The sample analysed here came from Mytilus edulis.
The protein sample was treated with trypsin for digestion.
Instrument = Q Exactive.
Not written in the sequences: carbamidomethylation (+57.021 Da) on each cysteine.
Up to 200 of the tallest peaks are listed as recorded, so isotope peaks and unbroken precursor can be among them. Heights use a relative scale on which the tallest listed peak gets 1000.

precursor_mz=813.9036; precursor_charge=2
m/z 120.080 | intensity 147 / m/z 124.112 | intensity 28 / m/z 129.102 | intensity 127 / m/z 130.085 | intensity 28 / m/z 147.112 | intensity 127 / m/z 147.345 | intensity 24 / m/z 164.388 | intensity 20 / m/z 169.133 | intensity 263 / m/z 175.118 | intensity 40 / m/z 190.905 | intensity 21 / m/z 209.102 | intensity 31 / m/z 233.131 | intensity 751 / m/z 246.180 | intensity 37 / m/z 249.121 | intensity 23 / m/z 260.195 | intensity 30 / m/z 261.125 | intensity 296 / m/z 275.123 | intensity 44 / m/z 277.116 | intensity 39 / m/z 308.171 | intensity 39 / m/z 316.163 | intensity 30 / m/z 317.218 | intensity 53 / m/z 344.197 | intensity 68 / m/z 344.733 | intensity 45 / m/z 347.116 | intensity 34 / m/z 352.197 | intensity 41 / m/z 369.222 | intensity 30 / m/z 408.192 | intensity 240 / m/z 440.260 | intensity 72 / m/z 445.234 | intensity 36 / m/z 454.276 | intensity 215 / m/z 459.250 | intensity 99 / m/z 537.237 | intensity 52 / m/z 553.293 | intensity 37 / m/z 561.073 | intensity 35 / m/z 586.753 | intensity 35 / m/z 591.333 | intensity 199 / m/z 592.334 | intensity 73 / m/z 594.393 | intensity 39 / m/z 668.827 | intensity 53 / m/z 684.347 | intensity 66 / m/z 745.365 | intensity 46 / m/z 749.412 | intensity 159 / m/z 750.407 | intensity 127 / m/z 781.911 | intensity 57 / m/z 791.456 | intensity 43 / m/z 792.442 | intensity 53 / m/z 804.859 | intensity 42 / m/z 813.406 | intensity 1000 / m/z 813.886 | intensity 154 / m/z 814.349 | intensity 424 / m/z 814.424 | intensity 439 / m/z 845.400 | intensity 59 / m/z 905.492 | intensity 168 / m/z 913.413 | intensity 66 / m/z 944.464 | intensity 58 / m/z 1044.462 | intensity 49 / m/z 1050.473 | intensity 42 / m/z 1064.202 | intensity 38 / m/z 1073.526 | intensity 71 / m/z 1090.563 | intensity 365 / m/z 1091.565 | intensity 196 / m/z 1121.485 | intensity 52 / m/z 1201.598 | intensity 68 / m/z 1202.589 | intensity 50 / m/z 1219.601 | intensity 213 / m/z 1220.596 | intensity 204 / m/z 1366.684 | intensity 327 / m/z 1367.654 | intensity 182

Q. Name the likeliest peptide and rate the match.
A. M(+15.99)IFEGQNSIHHAVK
Probability correct: 99%

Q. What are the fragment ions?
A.
m/z 233.131: a2
m/z 1090.563: y10
m/z 1366.684: y12
m/z 261.125: b2
m/z 408.192: b3
m/z 454.276: y4
m/z 1219.601: y11
m/z 1220.596: y11 13C
m/z 591.333: y5
m/z 1091.565: y10 13C
m/z 905.492: y8
m/z 120.080: F immonium
m/z 147.112: y1
m/z 129.102: y1-H2O
m/z 592.334: y5 13C
m/z 344.197: b3-CH4SO
m/z 1201.598: y11-H2O
m/z 317.218: y3
m/z 537.237: b4
m/z 275.123: internal-HH
m/z 791.456: y7
m/z 308.171: internal-HAV
m/z 277.116: internal-FE
m/z 246.180: y2
m/z 209.102: internal-HA
m/z 130.085: y1-NH3
m/z 249.121: internal-FE-CO

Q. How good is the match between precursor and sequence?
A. The error is -3.5 ppm relative to the theoretical m/z of 813.9065.